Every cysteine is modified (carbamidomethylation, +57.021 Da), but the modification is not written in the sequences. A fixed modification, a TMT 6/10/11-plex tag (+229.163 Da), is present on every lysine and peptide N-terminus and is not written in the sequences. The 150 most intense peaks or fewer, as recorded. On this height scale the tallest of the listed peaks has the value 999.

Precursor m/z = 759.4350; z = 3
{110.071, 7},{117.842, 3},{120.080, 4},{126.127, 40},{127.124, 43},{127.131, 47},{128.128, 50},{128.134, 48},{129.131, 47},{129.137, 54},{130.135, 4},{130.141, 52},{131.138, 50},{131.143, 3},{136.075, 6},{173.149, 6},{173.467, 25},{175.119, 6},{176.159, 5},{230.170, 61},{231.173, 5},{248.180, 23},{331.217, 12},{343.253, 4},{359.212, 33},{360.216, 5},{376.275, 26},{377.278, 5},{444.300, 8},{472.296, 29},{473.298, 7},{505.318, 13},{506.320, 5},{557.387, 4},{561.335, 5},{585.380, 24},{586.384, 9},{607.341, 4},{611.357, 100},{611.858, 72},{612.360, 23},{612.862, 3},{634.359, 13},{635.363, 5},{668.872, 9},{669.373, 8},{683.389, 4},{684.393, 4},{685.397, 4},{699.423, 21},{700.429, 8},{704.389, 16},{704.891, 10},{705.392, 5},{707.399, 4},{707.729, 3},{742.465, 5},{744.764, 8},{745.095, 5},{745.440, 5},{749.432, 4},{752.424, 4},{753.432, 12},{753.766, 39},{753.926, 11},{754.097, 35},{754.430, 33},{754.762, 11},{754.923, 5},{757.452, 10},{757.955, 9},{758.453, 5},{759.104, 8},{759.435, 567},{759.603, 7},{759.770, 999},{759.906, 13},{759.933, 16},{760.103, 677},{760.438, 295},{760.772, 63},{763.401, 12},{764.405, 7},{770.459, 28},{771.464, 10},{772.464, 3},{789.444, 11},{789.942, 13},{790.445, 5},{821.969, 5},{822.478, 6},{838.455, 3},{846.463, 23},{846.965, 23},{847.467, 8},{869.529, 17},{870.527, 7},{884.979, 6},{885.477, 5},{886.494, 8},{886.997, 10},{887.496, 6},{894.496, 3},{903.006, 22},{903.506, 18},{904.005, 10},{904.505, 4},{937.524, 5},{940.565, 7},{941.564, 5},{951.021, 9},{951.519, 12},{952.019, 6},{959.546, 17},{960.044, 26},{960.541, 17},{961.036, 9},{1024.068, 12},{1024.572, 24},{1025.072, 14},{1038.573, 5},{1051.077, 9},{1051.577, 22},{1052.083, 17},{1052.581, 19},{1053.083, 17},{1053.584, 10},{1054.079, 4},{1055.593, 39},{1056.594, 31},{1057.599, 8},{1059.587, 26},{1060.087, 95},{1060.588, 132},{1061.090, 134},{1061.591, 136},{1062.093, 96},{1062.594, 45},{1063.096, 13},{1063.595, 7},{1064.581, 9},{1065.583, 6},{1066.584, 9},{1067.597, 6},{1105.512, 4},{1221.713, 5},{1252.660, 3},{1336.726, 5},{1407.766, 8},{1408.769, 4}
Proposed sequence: ELLNAVADTKEEEK
Probability: 0.99
Next best: none
PTMs: only the fixed ones; Molecular formula: C91[13C]12H173N20[15N]3O33; Monoisotopic mass: 2275.2880 Da; Mass error: -2.1 ppm; Share of listed intensity explained: 78%; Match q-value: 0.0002; Taxon: Chaetomium thermophilum; Precursor neutral mass: 2275.283 Da; Order taken from the database: T9-K10
Annotation: reporter ion = 126.127 | reporter ion = 127.124 | reporter ion = 127.131 | reporter ion = 128.128 | reporter ion = 128.134 | reporter ion = 129.131 | reporter ion = 129.137 | reporter ion = 130.135 | reporter ion = 130.141 | reporter ion = 131.138 | reporter ion = 131.143 | cleaved tag = 230.170 | cleaved tag 13C = 231.173 | a1 = 331.217 | b1 = 359.212 | b1 13C = 360.216 | y1 = 376.275 | y1 13C = 377.278 | a2 = 444.300 | b2 = 472.296 | b2 13C = 473.298 | y2 = 505.318 | y2 13C = 506.320 | a3 = 557.387 | b3 = 585.380 | b3 13C = 586.384 | y6^2 = 611.357 | y6^2 13C = 611.858 | y6^2 13C2 = 612.360 | y6^2 13C3 = 612.862 | y3 = 634.359 | y3 13C = 635.363 | y7^2 = 668.872 | y7^2 13C = 669.373 | b4 = 699.423 | b4 13C = 700.429 | y8^2 = 704.389 | y8^2 13C = 704.891 | y8^2 13C2 = 705.392 | a5 = 742.465 | precursor-H2O^3 = 753.432 | precursor-NH3^3 = 753.766 | precursor-NH3^3 13C = 754.097 | precursor-NH3^3 13C2 = 754.430 | precursor-NH3^3 13C3 = 754.762 | b10^2 = 757.452 | b10^2 13C = 757.955 | b10^2 13C2 = 758.453 | precursor^3 = 759.435 | precursor^3 13C = 759.770 | precursor^3 13C2 = 760.103 | precursor^3 13C3 = 760.438 | y4 = 763.401 | y4 13C = 764.405 | b5 = 770.459 | b5 13C = 771.464 | b5 13C2 = 772.464 | y10^2 = 789.444 | y10^2 13C = 789.942 | y10^2 13C2 = 790.445 | b11^2 = 821.969 | b11^2 13C = 822.478 | y11^2 = 846.463 | y11^2 13C = 846.965 | y11^2 13C2 = 847.467 | b6 = 869.529 | b6 13C = 870.527 | b12^2 = 886.494 | b12^2 13C = 886.997 | b12^2 13C2 = 887.496 | y12-NH3^2 = 894.496 | y12^2 = 903.006 | y12^2 13C = 903.506 | y12^2 13C2 = 904.005 | y12^2 13C3 = 904.505 | b7 = 940.565 | b7 13C = 941.564 | b13^2 = 951.021 | b13^2 13C = 951.519 | b13^2 13C2 = 952.019 | y13^2 = 959.546 | y13^2 13C = 960.044 | y13^2 13C2 = 960.541 | y13^2 13C3 = 961.036 | b8-NH3 = 1038.573 | b8 = 1055.593 | b8 13C = 1056.594 | b8 13C2 = 1057.599 | y6 = 1221.713 | y7 = 1336.726 | y8 = 1407.766 | y8 13C = 1408.769

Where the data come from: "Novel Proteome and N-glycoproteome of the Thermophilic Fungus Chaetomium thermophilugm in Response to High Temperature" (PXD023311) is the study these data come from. This sample is of Thermochaetoides thermophila origin. The sample: strain: CGMCC 3.17990; material: mycelium; medium: CCM medium; time: 3 days growth; temperature: 30, 50 and 55 °C mixed in one TMT set; fraction: 9. enzyme=trypsin. Which instrument and fragmentation? Q Exactive Plus and HCD.